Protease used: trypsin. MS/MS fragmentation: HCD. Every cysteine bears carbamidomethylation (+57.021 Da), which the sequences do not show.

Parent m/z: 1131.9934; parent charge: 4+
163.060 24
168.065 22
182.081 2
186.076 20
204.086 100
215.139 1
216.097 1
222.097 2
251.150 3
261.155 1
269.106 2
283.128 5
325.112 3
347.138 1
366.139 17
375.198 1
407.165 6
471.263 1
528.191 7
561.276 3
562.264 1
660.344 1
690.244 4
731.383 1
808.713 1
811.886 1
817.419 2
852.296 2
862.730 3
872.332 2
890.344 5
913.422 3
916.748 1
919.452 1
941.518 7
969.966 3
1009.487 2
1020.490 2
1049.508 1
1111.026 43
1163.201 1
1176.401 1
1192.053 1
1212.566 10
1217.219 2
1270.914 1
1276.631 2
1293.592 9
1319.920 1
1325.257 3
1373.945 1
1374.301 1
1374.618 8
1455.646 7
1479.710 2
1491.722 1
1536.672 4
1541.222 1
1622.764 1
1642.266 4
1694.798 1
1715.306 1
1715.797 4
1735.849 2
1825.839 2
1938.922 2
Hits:
#1 MHYDQSQPPYYN[Glycan:HexNAc4Hex3Fuc1]VTAMNVPIAVWNGGK, 90%
Modifications: an N-glycan of composition HexNAc4Hex3Fuc1 on N12; Chemical formula: C195H294N40O79S2; Cleavages seen: 8 of 26; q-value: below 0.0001; Measured neutral mass: 4523.944 Da; Residues the ladder does not order: M1-H2, Y3-Q7, P8-V18, P19-I20, G25-K27
Fragment ions: oxonium HexNAc-2H2O at 168.065 | oxonium HexNAc-H2O at 186.076 | oxonium HexNAc at 204.086 | internal-QS at 216.097 | y(3) at 261.155 | b(2) at 269.106 | oxonium HexHexNAc at 366.139 | y(4) at 375.198 | y(9)²⁺ at 471.263 | oxonium Hex2HexNAc at 528.191 | y(5) at 561.276 | y(6) at 660.344 | y(7) at 731.383 | b(7)-H2O at 872.332 | b(7) at 890.344 | y(9) at 941.518 | Y4³⁺ at 1270.914 | Y1²⁺ at 1642.266